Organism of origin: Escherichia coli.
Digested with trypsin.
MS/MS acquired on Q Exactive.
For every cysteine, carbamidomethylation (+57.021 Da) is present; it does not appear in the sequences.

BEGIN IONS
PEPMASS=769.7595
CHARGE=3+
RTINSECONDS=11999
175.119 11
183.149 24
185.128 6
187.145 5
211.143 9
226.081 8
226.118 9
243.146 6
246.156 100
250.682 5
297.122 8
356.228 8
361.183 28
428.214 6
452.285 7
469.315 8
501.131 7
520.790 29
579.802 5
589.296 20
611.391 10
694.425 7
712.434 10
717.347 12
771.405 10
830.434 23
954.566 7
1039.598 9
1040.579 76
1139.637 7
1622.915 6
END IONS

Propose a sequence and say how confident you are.
NKIIAATIENAQPILQIDN[+0.9840]AR
Estimated confidence: firm, 99%

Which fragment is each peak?
* 175.119 = y1
* 183.149 = PI-CO internal
* 185.128 = IA internal
* 211.143 = PI internal
* 226.118 = b2-NH3
* 243.146 = b2
* 246.156 = y2
* 356.228 = b3
* 361.183 = y3
* 428.214 = IENA internal
* 452.285 = b4-NH3
* 469.315 = b4
* 520.790 = y9 2+
* 589.296 = y5
* 611.391 = b6
* 694.425 = b7-H2O
* 712.434 = b7
* 717.347 = y6
* 830.434 = y7
* 954.566 = b9
* 1040.579 = y9
* 1139.637 = b11

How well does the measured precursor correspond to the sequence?
The mass error is -1.2 ppm, as the calculated m/z is 769.7604.